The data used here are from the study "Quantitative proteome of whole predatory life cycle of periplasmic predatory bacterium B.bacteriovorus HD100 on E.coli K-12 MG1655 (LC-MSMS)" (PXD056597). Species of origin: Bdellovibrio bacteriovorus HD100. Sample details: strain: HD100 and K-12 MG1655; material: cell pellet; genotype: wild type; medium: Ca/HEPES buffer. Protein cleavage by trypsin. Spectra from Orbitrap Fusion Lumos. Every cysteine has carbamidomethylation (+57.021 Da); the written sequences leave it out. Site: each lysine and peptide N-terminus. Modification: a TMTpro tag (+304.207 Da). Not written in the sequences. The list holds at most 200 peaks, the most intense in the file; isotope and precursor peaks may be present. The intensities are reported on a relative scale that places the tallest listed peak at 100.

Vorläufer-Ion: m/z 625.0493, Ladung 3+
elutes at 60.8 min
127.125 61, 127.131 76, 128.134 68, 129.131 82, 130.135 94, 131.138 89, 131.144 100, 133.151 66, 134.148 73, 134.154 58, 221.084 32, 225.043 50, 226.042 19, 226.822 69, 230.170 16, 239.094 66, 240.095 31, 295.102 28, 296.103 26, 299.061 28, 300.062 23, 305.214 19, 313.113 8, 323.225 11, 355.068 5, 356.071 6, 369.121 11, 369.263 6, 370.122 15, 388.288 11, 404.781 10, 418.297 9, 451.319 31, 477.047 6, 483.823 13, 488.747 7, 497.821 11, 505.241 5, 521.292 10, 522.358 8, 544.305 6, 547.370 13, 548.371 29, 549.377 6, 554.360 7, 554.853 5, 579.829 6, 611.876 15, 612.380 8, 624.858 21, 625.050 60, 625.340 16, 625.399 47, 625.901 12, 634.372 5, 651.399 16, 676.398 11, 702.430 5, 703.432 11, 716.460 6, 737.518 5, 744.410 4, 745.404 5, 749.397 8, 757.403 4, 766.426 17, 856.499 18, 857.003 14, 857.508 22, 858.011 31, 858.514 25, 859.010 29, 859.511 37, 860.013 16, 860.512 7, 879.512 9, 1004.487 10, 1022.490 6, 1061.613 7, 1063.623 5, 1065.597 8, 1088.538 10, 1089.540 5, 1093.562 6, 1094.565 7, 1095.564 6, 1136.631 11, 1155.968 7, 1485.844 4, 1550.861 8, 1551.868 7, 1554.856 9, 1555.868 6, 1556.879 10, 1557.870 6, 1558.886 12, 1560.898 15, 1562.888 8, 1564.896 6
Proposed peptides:
1. KAWIDEAK - 99%
Molecular formula: C68[13C]21H144N14[15N]6O22 | Monoisotopic mass: 1872.1291 Da | Precursor error: -1.6 ppm | Explained intensity: 49% | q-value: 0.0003 | From protein: Acetyl-coenzyme A synthetase (acsA, Q6MNF1)
Annotation: 127.125 reporter, 127.131 reporter, 128.134 reporter, 129.131 reporter, 130.135 reporter, 131.138 reporter, 131.144 reporter, 133.151 reporter, 134.148 reporter, 134.154 reporter, 305.214 whole tag, 369.263 b1^2+, 404.781 b2^2+, 451.319 y1, 497.821 b3^2+, 522.358 y2, 554.360 b4^2+, 611.876 b5^2+, 612.380 b5^2+ M+1, 625.050 p^3+, 634.372 y3-NH3, 651.399 y3, 676.398 b6^2+, 737.518 b1, 749.397 y4-NH3, 766.426 y4, 879.512 y5, 1065.597 y6, 1136.631 y7